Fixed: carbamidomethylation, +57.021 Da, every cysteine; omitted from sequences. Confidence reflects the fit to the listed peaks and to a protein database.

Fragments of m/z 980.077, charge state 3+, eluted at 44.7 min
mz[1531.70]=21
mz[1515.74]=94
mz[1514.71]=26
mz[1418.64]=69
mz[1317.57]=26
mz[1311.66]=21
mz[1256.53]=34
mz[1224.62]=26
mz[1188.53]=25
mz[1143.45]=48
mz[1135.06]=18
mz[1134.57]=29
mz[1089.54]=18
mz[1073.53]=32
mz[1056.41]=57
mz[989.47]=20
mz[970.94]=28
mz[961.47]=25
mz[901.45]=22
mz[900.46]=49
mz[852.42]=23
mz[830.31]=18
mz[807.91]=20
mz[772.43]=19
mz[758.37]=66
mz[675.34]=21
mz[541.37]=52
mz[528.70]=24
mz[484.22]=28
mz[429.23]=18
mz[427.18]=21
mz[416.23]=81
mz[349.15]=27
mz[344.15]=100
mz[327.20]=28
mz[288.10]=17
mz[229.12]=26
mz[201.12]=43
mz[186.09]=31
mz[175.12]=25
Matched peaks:
  830.31 y6
  1056.41 y8 +PE
  528.70 y8^2
  1143.45 y9 +S
  1256.53 y10 +L
  186.09 b2 +GQ
  349.15 b3 +Y
First choice: GQYLSMDTEVDEENALSPEACYECK
Certainty: 0.90
Chemical formula: C121H184N30O49S3
Monoisotopic mass: 2937.1991 Da
Backbone bonds with an ion: 6 of 24
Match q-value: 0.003
Source protein: Fibrillin-2 (FBN2, F1MTZ4)
Position in protein: 2742-2766
Precursor neutral mass: 2937.209 Da
Order not shown by the fragments: G1-Q2, L4-A15, P18-E19, A20-K25

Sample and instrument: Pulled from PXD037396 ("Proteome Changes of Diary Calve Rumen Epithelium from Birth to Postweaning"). Sample from Bos taurus. Conditions of this sample: strain: Holstein; material: rumen epithelium. Cleaved with trypsin. MS instrument: Q Exactive HF | fragmentation: HCD.